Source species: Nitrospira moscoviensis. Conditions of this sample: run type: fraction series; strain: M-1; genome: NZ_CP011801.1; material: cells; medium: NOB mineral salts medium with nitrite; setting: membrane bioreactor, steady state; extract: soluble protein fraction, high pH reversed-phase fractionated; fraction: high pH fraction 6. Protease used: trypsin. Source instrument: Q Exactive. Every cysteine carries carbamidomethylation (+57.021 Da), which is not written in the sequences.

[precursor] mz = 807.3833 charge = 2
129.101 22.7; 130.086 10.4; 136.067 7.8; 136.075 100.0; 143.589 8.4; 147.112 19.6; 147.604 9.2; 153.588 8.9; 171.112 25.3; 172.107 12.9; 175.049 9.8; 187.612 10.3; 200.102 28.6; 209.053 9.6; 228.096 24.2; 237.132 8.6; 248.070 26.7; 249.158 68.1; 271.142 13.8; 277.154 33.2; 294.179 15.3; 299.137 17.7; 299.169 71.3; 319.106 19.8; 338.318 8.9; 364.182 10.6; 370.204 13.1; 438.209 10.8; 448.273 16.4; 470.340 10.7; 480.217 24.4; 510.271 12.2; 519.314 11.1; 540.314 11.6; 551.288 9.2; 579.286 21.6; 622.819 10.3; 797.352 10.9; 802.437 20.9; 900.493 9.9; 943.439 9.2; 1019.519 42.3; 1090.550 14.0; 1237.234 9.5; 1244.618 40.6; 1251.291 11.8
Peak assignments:
y1 +K 147.11
y2 +F 294.18
y4 +VF 540.31
y9 1019.52
y9^2 510.27
y10 +A 1090.55
b2 +YL 277.15
b3 +S 364.18
y1-H2O 129.10
y1-NH3 130.09
a2 249.16
internal SCA 319.11
internal PSSAH 480.22
internal PSSAHV 579.29
immonium Y 136.08
Ranking:
* YLSCAPSSAHVFFK | 0.90
Modified residues: only the fixed ones | Calculated monoisotopic mass: 1612.7708 Da | Mass error: -11.6 ppm | Share of listed intensity explained: 46% | Bonds covered: 7 of 13 | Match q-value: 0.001 | Protein: Glycosyltransferase (NITMOv2_4084, A0A0K2GIN6) | Residues: 70-83 | Order not fixed by the main ion series: Y1-L2, P6-H10, V11-F12